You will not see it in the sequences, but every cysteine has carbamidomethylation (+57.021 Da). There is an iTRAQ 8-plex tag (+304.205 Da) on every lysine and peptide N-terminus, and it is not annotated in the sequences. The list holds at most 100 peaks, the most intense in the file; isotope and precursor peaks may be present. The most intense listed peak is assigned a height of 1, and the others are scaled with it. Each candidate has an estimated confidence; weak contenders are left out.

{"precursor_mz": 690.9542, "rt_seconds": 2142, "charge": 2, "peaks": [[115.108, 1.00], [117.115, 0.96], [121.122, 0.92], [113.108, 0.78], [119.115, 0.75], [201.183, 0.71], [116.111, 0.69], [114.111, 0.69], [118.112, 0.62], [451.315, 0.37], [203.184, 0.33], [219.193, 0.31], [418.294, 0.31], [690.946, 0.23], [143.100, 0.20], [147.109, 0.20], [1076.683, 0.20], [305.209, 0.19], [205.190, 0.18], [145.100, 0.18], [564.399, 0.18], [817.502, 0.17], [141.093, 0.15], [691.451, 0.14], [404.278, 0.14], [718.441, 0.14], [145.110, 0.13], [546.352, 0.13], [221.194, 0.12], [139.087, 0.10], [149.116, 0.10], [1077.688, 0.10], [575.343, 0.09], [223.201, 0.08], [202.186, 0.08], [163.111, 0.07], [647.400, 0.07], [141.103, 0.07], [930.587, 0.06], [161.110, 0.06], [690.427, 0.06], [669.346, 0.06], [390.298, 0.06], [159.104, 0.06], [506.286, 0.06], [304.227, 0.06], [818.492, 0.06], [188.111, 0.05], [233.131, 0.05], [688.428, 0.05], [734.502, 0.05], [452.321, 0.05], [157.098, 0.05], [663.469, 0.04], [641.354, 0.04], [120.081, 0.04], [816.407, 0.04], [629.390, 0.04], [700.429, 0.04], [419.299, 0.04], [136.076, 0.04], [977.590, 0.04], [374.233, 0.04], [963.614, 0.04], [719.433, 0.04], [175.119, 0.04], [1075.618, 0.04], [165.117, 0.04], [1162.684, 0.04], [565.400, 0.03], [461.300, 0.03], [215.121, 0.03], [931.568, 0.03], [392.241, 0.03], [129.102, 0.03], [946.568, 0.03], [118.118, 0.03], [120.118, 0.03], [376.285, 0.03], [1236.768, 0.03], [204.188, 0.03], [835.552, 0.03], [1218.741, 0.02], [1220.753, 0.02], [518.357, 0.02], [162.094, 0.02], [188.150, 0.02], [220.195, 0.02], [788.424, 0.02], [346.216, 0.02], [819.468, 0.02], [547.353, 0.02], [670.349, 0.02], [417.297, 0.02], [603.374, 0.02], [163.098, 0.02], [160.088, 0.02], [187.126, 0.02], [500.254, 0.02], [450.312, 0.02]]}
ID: LQTAVLK, 99%
Formula: C49[13C]14H113N15[15N]2O16 | Cleavages seen: 6 of 6 | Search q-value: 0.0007 | From protein: Caldesmon (CALD1, Q05682) | Order not fixed by the main ion series: none
Peak annotations:
ion	m/z
tag reporter	113.108
tag reporter	114.111
tag reporter	115.108
tag reporter	116.111
tag reporter	117.115
tag reporter	118.112
tag reporter	118.118
tag reporter	119.115
tag reporter	120.118
tag reporter	121.122
whole tag	305.209
a1	390.298
b1	418.294
b1 isotope	419.299
y1	451.315
y1 isotope	452.321
a2	518.357
b2	546.352
b2 isotope	547.353
y2	564.399
y2 isotope	565.400
b3-18	629.390
b3	647.400
y3	663.469
b4-18	700.429
b4	718.441
y4	734.502
b5	817.502
y5	835.552
b6	930.587
y6	963.614

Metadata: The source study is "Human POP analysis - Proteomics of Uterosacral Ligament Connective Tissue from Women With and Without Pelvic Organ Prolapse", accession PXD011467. Sample origin: Homo sapiens. Sample conditions: material: uterosacral ligament connective tissue. Peptides were produced with trypsin as the protease. Tandem mass spectra were obtained on Q Exactive.